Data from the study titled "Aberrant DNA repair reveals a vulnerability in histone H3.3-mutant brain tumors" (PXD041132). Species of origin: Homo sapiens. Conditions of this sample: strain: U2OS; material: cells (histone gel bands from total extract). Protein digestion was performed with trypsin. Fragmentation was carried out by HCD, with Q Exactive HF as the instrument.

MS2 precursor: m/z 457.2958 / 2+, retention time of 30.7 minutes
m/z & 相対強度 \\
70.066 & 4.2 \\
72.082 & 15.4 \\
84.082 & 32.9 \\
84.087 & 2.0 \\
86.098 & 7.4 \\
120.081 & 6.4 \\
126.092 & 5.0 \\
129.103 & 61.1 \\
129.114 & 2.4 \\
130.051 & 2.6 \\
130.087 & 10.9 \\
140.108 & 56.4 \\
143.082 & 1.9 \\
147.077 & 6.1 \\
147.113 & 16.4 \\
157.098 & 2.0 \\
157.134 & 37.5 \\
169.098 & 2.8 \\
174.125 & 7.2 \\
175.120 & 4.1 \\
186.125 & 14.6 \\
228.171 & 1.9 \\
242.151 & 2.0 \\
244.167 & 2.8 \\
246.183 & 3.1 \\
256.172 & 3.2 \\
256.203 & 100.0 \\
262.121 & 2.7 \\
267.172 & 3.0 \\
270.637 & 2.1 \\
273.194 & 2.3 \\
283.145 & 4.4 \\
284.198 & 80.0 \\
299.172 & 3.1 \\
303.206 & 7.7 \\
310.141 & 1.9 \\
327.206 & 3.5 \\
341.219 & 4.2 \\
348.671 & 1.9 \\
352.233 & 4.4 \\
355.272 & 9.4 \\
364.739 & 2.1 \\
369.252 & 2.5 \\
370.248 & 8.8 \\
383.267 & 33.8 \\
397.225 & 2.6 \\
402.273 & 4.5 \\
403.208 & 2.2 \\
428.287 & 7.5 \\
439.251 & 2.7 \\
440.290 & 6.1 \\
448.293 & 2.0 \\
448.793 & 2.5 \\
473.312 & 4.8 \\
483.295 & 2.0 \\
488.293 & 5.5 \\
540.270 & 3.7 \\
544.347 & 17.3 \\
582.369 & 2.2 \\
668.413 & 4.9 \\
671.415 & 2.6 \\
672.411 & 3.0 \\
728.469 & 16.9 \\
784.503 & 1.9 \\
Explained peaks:
147.11,y1 +K
246.18,y2 +V
303.21,y3 +G
402.27,y4 +V
473.31,y5 +A
544.35,y6 +A
728.47,y7 +K(+56.03)
364.74,y7^2+
186.13,b2 +GK
370.25,b3 +K(+56.03)
668.41,b7
129.10,y1-18
130.09,y1-17
228.17,y2-18
169.10,b2-17
352.23,b3-18
448.29,precursor-18^2+
72.08,immonium V
84.08,immonium K-17
Candidate peptides: {"GKK(+56.03)AAVGVK": 0.90}
PTMs: propionylation on K3
Monoisotopic mass: 912.5757 Da
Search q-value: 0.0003
Taxon: Homo sapiens
Neutral mass: 912.577 Da